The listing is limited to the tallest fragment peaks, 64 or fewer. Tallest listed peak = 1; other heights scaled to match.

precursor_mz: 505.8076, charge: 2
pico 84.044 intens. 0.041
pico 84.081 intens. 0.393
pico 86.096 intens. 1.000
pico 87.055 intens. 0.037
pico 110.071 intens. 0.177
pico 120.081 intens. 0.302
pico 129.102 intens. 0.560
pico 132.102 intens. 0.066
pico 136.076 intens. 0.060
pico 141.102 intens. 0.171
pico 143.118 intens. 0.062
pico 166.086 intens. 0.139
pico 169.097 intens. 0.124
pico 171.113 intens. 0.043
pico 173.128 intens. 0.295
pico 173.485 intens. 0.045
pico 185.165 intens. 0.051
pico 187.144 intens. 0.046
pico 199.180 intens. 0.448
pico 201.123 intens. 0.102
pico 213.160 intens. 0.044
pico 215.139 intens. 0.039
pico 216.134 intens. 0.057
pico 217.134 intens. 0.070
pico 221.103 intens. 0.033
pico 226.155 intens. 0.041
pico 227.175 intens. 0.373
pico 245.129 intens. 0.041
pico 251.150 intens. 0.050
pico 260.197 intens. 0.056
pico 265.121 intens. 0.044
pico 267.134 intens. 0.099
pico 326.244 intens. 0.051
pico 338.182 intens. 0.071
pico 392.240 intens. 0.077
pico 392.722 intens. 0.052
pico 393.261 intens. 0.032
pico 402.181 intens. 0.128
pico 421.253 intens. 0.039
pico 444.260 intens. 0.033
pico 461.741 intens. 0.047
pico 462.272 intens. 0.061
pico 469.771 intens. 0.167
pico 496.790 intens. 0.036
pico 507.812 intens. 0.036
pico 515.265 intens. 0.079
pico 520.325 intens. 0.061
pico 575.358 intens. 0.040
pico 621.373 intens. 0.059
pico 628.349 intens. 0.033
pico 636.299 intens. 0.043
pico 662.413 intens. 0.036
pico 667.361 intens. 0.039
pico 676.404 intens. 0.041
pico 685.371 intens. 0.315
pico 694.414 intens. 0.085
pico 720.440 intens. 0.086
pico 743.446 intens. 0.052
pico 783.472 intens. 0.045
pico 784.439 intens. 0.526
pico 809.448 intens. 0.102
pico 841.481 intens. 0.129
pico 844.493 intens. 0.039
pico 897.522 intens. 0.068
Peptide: ILVGLLHM(ox)V (confident, 99%)
Mass error: +1.2 ppm; Share of listed intensity explained: 50%; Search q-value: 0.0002; Taxon: Homo sapiens; Measured neutral mass: 1009.601 Da; Order not shown by the fragments: M8-V9
Peak identities: y2 = 265.121, y3 = 402.181, y4 = 515.265, y5 = 628.349, y6 = 685.371, y7 = 784.439, y7^2 = 392.722, y8 = 897.522, b2 = 227.175, b3 = 326.244, y2-64 = 201.123, y3-64 = 338.182, y6-64 = 621.373, y7-64 = 720.440, a2 = 199.180, int. GL-28 = 143.118, int. GL = 171.113, int. LV-28 = 185.165, int. LV = 213.160, int. LH = 251.150, int. GLLH = 421.253, immonium L/I = 86.096, immonium H = 110.071
Likely co-fragmented peptide: APFSKVITF (2+, m/z 505.29): y1 = 166.086, b2 = 169.097, y2 = 267.134, y6 = 694.414, b7 = 743.446, y7 = 841.481, b8 = 844.493

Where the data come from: Organism: Homo sapiens. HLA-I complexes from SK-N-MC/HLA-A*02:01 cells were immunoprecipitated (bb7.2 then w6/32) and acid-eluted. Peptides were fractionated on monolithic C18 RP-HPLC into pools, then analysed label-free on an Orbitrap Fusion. Sample conditions: run type: fraction series; strain: SK-N-MC expressing HLA-A*02:01; material: cells; health: Ewing sarcoma; treatment: interferon gamma; dose: 100 IU/mL; time: 24 h; extract: HLA class I peptides (bb7.2 immunoprecipitation); fraction: 9. Proteolytic digestion was not part of the sample preparation. Fragment spectra were generated by HCD and measured on Orbitrap Fusion.